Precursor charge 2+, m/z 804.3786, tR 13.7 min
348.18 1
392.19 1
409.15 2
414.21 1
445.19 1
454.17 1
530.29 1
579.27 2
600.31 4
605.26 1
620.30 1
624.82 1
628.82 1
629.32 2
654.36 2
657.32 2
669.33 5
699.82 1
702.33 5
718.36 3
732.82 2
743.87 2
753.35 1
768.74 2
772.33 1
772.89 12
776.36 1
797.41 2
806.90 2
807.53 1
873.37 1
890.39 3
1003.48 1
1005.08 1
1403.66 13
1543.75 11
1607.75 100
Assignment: GFM[Oxidation]GPVIHEQSFDK
Assignment confidence: high, 90%
Runners-up: none
Precursor mass error: -1.4 ppm
Explained intensity: 72%
Species: Saccharomyces cerevisiae
Fragment matches: y3-NH3+ = 392.19, b4+ = 409.15, y10++ = 600.31, b6+ = 605.26, y11-NH3++ = 620.30, y11++ = 628.82, b7-CH4SO+ = 654.36, y12++ = 702.33, b7+ = 718.36, y6+ = 753.35, y7-NH3+ = 873.37, y7+ = 890.39, y8+ = 1003.48, y12+ = 1403.66, prec+ = 1607.75

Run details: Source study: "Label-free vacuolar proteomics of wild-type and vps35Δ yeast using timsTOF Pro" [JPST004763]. The sample analysed here came from Saccharomyces cerevisiae. Sample details: strain: BY4741; material: isolated vacuoles; genotype: wild type; time: stationary phase. Protease for the digest: trypsin. Spectra from timsTOF Pro.